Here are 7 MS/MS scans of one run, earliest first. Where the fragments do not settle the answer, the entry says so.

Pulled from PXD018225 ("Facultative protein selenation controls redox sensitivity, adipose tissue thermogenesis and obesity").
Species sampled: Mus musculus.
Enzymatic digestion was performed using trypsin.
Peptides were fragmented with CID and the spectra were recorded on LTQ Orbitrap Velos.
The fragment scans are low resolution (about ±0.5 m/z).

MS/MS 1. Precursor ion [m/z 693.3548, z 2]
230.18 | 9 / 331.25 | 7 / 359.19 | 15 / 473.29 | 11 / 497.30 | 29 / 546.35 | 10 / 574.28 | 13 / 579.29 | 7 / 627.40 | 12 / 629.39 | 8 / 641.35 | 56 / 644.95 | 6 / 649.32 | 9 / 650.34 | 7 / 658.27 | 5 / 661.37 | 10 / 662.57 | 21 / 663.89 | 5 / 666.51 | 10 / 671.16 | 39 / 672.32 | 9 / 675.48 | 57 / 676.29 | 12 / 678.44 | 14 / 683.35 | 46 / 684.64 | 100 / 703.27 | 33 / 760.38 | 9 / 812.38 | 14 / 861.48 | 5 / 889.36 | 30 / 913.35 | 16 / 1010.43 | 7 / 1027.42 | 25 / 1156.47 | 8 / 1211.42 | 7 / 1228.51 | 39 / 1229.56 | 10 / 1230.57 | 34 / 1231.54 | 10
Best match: not identified

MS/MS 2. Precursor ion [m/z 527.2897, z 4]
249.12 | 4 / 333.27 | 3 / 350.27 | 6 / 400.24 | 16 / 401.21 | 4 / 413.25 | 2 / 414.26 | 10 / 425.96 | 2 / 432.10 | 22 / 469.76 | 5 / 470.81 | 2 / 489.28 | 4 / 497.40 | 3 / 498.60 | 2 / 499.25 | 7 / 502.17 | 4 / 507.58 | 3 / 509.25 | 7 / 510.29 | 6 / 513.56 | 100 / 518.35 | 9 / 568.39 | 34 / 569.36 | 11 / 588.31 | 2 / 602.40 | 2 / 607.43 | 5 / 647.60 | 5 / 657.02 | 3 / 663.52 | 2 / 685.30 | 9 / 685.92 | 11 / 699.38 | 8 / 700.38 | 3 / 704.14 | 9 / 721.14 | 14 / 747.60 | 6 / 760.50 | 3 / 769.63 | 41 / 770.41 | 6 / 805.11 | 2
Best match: [TMT6plex]-AVPAAK[TMT6plex]DEAESM[Oxidation]SGLR [likely, 80%]
Fragment matches: 400.24 (b2); 401.21 (b2 M+1); 414.26 (y4-H2O); 432.10 (y4); 497.40 (b3); 513.56 (y12^3+); 568.39 (b4); 569.36 (b4 M+1); 721.14 (b10^2+); 769.63 (y12^2+)

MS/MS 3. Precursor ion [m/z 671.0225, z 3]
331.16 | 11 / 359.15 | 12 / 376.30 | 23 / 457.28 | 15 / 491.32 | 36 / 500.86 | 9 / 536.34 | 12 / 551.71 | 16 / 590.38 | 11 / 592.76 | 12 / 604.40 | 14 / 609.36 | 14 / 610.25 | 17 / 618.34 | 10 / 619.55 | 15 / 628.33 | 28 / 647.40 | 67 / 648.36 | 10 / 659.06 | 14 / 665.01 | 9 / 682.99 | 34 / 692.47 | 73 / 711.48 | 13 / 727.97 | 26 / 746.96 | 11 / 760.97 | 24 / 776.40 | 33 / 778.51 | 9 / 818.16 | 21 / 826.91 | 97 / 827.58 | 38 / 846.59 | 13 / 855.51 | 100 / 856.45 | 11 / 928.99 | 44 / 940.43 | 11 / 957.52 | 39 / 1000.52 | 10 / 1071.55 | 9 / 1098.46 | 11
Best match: none found

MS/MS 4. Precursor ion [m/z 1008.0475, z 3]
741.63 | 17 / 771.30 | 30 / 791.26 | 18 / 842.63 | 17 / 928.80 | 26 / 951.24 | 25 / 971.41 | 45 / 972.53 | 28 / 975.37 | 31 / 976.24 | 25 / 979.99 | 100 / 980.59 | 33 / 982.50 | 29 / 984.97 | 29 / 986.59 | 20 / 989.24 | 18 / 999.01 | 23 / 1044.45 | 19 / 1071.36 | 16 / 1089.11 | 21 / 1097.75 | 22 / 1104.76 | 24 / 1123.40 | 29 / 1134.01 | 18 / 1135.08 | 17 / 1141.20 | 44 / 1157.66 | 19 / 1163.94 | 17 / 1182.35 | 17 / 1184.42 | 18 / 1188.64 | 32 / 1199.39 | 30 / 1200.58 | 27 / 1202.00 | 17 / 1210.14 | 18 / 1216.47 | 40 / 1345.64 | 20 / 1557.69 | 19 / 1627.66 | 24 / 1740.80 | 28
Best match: no confident match

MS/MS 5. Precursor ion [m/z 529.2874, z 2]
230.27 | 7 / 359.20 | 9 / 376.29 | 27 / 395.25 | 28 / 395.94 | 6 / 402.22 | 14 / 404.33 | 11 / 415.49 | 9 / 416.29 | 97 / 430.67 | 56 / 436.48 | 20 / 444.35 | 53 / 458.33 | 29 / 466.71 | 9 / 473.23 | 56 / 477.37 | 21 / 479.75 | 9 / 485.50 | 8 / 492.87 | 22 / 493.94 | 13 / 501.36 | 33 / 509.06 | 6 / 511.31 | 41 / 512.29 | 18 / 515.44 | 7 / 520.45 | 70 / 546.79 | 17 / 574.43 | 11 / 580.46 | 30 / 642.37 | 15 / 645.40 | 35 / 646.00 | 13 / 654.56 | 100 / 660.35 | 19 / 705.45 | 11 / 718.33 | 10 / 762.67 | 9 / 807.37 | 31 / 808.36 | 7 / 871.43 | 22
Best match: unassigned

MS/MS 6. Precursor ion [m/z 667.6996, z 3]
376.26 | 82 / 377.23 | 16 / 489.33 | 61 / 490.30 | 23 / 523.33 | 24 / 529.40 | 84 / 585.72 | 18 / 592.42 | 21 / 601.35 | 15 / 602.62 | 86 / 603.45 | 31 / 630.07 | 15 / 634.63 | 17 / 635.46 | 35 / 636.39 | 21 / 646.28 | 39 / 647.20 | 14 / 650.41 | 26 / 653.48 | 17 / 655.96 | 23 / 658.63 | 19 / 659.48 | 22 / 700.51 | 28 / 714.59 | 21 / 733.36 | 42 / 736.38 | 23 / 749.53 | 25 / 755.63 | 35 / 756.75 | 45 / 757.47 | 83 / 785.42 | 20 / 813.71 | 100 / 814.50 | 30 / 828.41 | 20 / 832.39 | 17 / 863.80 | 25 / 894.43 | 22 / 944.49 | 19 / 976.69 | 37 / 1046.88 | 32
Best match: unidentified

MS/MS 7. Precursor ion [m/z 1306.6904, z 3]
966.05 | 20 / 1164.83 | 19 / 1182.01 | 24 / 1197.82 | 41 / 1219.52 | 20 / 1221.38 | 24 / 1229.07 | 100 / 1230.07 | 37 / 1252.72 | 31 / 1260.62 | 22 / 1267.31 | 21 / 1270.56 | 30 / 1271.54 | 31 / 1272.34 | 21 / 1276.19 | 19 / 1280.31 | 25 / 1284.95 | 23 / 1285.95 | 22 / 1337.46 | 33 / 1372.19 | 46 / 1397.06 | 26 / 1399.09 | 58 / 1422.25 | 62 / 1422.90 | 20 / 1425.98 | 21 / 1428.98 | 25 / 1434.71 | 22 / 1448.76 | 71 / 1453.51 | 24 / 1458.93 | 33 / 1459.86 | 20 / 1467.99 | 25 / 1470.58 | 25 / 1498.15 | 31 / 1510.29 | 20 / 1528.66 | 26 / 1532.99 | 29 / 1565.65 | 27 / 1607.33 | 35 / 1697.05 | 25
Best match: unassigned